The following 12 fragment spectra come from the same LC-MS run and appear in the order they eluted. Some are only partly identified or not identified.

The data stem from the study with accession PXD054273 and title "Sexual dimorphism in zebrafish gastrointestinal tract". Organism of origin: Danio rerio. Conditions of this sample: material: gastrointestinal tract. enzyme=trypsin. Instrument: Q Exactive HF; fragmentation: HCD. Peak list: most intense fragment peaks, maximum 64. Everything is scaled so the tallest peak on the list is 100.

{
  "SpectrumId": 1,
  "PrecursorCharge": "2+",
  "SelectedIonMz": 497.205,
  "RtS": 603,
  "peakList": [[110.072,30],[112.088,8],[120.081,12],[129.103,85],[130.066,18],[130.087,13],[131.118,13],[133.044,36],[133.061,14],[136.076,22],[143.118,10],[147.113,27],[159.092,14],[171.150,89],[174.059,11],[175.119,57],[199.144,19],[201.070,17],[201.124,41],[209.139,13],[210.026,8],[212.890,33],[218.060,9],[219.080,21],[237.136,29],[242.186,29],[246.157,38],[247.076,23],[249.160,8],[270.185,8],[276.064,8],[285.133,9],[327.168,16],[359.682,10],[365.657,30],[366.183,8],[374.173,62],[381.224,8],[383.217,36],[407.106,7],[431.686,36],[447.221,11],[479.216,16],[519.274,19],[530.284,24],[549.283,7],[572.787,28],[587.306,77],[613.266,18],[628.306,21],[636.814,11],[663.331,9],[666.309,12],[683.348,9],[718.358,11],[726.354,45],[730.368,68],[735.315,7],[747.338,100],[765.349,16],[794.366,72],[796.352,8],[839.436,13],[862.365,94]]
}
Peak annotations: y1 +R (175.119), y2 +A (246.157), y3 +H (383.217), y4 +F (530.284), y5 +G (587.306), y6 +C[+57.0215] (747.338), y6^2+ (374.173), y7 +D (862.365), y7^2+ (431.686), b2 +MD (247.076), b3 +C[+57.0215] (407.106), y6-17^2+ (365.657), a2 (219.080), imm(H) (110.072), imm(R-17) (112.088), imm(F) (120.081), imm(C(cam)) (133.044)
Rank 1: MDC[+57.0215]GFHAR
Confidence: confident

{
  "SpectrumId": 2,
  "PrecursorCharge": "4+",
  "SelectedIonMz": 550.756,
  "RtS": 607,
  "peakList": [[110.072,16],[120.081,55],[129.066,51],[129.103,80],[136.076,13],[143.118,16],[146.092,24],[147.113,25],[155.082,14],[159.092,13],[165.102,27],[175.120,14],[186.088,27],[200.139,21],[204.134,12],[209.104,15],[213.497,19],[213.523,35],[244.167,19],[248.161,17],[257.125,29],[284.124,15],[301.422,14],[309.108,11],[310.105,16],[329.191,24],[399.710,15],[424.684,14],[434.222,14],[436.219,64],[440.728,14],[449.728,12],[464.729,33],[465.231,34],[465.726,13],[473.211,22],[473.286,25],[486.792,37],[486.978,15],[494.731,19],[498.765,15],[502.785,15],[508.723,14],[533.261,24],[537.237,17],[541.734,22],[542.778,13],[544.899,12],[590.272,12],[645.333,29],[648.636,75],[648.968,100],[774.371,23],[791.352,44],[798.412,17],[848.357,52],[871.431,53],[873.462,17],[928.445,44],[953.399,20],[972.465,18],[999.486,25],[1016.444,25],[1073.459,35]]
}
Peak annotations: no ion series assigned
Rank 1: no reliable match

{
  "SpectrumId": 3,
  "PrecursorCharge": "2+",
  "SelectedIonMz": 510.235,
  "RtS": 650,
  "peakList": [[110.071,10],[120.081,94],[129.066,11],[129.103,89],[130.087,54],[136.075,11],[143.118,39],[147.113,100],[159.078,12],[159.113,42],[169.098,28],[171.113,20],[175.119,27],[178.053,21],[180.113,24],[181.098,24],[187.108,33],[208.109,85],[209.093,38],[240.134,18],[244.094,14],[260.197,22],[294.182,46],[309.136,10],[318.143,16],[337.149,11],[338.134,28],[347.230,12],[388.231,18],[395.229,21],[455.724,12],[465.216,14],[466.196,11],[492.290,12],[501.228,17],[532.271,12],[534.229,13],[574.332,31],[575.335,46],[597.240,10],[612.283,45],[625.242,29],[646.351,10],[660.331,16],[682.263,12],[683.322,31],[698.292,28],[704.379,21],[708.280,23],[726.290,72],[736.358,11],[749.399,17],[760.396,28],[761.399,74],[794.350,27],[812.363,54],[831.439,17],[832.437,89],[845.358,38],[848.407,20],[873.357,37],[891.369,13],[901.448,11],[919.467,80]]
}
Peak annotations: y1 +K (147.113), y2 +F (294.182), y3 +T (395.229), y5 +GC[+57.0215] (612.283), y6 +A (683.322), y7 +E[-18.0106] (794.350), b3 +QPE[-18.0106] (337.149), b6 +AGC[+57.0215] (625.242), b7 +T (726.290), b8 +F (873.357), y1-18 (129.103), y1-17 (130.087), b2-18 (208.109), b2-17 (209.093), b7-18 (708.280), a7 (698.292), a8 (845.358), parent-18^2+ (501.228), imm(F) (120.081)
Rank 1: QPE[-18.0106]AGC[+57.0215]TFK
Confidence: leaning

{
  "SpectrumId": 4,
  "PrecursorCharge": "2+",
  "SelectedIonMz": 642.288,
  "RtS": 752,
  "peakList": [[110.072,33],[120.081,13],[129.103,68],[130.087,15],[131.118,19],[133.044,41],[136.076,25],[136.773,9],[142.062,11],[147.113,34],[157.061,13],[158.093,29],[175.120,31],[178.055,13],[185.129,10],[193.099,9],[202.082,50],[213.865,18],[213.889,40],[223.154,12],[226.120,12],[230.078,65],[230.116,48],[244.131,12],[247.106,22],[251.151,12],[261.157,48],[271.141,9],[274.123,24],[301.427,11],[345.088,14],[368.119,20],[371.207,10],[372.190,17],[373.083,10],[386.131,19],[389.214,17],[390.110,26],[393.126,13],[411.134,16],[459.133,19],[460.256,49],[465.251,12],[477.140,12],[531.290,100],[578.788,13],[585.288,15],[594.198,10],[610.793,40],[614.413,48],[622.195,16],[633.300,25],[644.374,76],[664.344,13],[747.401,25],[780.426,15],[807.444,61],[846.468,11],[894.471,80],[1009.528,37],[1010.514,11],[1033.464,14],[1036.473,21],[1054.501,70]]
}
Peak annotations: y1 +K (147.113), y2 +N (261.157), y3 +Q (389.214), y4 +A (460.256), y5 +A (531.290), y6 +I (644.374), y7 +Y (807.444), y8 +S (894.471), y9 +C[+57.0215] (1054.501), b2 +[+57.0215]-GD (230.078), b3 +C[+57.0215] (390.110), b4 +S (477.140), y1-18 (129.103), y1-17 (130.087), y2-17 (244.131), y3-18 (371.207), y3-17 (372.190), b4-18 (459.133), b5-18 (622.195), a2 (202.082), internal IA (185.129), internal AAQ (271.141), internal C[+57.0215]SY-18 (393.126), internal C[+57.0215]SY (411.134), imm(C(cam)) (133.044), imm(Y) (136.076)
Rank 1: [+57.0215]-GDC[+57.0215]SYIAAQNK
Confidence: tentative
Next best: GD[+57.0215]C[+57.0215]SYIAAQNK (doubtful)

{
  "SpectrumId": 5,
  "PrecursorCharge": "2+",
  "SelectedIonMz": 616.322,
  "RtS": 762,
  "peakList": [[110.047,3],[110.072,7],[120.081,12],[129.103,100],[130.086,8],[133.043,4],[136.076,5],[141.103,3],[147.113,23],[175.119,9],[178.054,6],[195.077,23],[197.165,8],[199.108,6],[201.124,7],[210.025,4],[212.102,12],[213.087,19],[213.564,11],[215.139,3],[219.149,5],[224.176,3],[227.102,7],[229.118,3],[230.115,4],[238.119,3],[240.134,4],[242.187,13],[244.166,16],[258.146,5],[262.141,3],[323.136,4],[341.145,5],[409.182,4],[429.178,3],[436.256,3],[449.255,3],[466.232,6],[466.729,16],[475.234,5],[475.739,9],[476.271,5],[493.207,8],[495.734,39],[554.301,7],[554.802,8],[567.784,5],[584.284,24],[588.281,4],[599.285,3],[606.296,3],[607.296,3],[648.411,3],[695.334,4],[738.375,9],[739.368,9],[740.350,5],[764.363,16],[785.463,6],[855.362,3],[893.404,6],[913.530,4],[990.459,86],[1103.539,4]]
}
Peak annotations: y1 +K (147.113), y4 +C[+57.0215]GE (493.207), y5 +I (606.296), y7 +SA (764.363), y8 +E (893.404), y9 +P (990.459), y9^2+ (495.734), y10 +I (1103.539), b2 +KI (242.187), y1-18 (129.103), y1-17 (130.086), y2-18 (258.146), y5-18 (588.281), b2-18 (224.176), imm(C(cam)) (133.043)
Rank 1: KIPESAIC[+57.0215]GEK
Confidence: confident

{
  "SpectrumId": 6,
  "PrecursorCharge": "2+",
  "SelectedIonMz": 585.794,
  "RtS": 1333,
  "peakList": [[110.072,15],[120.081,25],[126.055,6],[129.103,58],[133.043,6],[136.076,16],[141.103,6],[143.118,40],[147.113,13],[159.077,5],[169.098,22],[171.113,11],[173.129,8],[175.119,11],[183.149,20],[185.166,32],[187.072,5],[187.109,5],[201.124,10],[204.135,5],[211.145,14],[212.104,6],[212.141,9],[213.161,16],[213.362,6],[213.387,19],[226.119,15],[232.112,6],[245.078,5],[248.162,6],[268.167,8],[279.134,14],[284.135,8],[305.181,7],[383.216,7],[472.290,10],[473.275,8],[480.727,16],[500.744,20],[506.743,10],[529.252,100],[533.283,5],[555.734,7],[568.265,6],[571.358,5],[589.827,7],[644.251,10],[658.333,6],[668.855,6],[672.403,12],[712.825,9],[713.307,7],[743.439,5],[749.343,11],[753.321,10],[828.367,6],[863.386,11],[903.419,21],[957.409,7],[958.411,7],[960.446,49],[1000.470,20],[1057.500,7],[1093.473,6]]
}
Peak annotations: y1 +K (147.113), y2 +T (248.162), y5 +WEE[+57.0215] (749.343), y6 +N (863.386), y7 +P (960.446), y7^2+ (480.727), y8 +P (1057.500), y8^2+ (529.252), b2 +IP (211.145), y1-18 (129.103), a2 (183.149)
Rank 1: IPPNWEE[+57.0215]TK
Confidence: doubtful
Next best: IPPNWE[+57.0215]ETK (doubtful)

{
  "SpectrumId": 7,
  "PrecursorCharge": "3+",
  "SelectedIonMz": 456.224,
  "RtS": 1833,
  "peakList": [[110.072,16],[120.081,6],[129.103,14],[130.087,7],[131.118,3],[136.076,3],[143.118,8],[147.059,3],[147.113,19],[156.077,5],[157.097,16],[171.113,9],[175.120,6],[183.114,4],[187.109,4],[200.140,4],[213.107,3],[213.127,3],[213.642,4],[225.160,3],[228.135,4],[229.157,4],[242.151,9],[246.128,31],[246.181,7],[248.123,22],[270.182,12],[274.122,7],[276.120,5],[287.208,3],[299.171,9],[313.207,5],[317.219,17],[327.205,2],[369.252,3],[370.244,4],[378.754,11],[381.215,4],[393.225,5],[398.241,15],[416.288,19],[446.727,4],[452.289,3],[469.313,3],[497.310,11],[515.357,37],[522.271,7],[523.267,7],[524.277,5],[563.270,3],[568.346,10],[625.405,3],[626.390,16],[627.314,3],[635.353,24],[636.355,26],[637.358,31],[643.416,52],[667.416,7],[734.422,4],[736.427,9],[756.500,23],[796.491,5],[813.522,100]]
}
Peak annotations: no ion series assigned
Rank 1: unknown

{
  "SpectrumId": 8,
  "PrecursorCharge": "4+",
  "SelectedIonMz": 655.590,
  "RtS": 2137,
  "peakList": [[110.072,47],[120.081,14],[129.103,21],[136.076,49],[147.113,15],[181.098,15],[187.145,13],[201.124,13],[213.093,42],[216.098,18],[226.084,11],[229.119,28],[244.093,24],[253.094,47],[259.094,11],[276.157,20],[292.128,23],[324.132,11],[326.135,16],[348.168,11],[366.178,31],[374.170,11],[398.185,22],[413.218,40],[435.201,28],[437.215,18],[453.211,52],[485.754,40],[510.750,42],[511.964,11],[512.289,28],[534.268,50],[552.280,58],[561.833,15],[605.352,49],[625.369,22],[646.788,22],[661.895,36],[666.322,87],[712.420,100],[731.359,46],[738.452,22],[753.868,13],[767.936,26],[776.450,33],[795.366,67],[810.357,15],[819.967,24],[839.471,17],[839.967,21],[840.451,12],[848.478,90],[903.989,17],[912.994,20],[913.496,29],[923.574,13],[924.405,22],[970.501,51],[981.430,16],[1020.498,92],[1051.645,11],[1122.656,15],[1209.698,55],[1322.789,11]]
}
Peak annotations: y1 +K (147.113), y2 +E (276.157), y3 +H (413.218), y4 +V (512.289), y5 +I (625.369), y6 +I (738.452), y7 +K[+57.0215] (923.574), y9 +AQ (1122.656), y9^2+ (561.833), y10 +S (1209.698), y10^2+ (605.352), y11 +I (1322.789), y11^2+ (661.895), y12^2+ +T (712.420), y13^2+ +Q (776.450), y14^2+ +S (819.967), y15^2+ +G (848.478), y16^2+ +E (912.994), b2 +HD (253.094), b3 +L (366.178), b4 +S (453.211), b5 +V (552.280), b6 +N (666.322), b7 +E (795.366), b7^2+ (398.185), b8 +E (924.405), b9 +G (981.430), y1-18 (129.103), y13-17^2+ (767.936), y15-18^2+ (839.471), y15-17^2+ (839.967), y16-18^2+ (903.989), b3-18 (348.168), b4-18 (435.201), b5-18 (534.268), internal LS (201.124), internal SQ (216.098), internal NE-18 (226.084), internal DL (229.119), internal NE (244.093), internal EE (259.094), internal GSQT (374.170), imm(H) (110.072), y16^2+ 13C (913.496)
Rank 1: HDLSVNEEGSQTISAQK[+57.0215]IIVHEK
Confidence: fairly confident

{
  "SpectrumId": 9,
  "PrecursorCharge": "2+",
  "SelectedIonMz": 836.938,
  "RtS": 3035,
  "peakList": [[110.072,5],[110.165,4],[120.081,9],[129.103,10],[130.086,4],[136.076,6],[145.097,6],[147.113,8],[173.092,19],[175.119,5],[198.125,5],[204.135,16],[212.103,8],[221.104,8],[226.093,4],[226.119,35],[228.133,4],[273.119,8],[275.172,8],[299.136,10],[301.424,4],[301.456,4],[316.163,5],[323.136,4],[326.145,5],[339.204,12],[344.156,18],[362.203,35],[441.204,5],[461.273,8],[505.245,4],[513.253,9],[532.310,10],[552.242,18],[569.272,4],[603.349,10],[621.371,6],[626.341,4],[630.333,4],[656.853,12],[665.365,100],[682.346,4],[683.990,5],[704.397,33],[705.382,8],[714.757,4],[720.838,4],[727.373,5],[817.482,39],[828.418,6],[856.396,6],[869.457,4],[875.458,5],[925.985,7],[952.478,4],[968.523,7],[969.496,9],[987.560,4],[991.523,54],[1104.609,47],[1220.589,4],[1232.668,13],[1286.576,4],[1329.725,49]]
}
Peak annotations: no ion series assigned
Rank 1: not identified

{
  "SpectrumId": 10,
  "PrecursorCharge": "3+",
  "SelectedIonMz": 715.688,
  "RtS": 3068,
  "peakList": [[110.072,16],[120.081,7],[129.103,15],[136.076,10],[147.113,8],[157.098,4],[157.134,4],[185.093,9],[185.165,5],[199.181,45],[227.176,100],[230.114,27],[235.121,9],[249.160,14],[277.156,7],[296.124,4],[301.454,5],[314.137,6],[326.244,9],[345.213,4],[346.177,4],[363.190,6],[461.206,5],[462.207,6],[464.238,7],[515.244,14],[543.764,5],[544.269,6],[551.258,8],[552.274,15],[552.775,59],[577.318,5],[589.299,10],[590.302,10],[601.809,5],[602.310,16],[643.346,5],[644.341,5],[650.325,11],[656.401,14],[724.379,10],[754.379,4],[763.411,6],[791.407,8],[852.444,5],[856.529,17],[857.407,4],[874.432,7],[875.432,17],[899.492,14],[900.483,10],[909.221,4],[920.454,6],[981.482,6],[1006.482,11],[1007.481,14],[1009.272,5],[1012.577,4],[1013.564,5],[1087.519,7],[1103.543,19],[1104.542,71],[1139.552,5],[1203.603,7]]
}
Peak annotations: y1 +K (147.113), y3 +SE (363.190), y4 +T (464.238), y5 +I (577.318), y6 +F (724.379), y7 +Q (852.444), y8 +E (981.482), y10 +GT (1139.552), b5 (551.258), b6 +V (650.325), b7 +I (763.411), b9 +NE (1006.482), y1-18 (129.103), imm(H) (110.072), imm(F) (120.081)
Rank 1: GEHNIVINEGTEQFITSEK
Confidence: fairly confident

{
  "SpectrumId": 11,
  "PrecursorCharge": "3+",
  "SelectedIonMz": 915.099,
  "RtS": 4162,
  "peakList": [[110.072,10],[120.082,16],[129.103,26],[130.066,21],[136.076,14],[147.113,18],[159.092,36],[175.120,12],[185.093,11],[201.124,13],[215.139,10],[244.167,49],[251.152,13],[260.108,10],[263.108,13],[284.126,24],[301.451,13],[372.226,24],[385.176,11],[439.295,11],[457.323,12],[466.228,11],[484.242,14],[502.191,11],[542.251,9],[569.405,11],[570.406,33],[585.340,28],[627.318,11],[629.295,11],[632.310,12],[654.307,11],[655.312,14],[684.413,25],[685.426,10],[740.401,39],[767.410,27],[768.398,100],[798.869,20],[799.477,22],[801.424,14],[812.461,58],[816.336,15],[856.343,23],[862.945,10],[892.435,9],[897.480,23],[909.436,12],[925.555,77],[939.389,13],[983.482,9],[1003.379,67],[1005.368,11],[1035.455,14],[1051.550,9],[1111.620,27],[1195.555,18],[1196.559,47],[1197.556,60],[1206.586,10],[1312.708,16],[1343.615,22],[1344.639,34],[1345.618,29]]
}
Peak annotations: y1 +K (147.113), y2 +P (244.167), y4 +GA (372.226), y6 +NV (585.340), y7 +V (684.413), y8 +Q (812.461), y9 +I (925.555), y10 +W (1111.620), y12 +NS (1312.708), b2 +LH (251.152), b7 (856.343), b8 +M[+15.9949] (1003.379), b8^2+ (502.191), b15^2+ (816.336), y1-18 (129.103), imm(H) (110.072), imm(W) (159.092)
Rank 1: LHGDSC[+57.0215]WM[+15.9949]PSTAANSWIQVNVGAPK as its M+1 isotope
Confidence: confident

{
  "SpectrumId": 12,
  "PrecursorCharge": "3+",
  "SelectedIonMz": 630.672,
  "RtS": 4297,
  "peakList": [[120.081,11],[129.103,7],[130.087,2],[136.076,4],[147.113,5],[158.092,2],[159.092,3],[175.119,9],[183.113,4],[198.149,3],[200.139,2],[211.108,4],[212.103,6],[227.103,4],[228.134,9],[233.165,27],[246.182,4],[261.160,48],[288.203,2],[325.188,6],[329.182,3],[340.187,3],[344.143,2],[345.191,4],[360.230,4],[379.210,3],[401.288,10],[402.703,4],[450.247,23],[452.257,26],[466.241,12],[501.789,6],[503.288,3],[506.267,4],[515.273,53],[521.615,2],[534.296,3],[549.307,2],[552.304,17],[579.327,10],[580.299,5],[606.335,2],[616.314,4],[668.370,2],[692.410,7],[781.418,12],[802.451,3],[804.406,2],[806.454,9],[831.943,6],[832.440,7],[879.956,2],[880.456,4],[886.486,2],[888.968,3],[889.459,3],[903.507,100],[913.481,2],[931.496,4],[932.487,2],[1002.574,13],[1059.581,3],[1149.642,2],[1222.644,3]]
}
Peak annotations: y1 +K (147.113), y2 +V (246.182), y4 +QE (503.288), y6 +WL (802.451), y7 +E (931.496), y7^2+ (466.241), y8 +K (1059.581), y9 +Y (1222.644), y12^2+ +PEL (781.418), y13^2+ +T (831.943), y14^2+ +N (888.968), b2 +LN (228.134), b3 +T (329.182), b6 +PEL (668.370), y1-18 (129.103), y1-17 (130.087), y7-18 (913.481), y14-18^2+ (879.956), y14-17^2+ (880.456), b2-17 (211.108), a2 (200.139), imm(Y) (136.076), imm(W) (159.092), y13^2+ 13C (832.440)
Rank 1: LNTPELYKEWLQEVK
Confidence: confident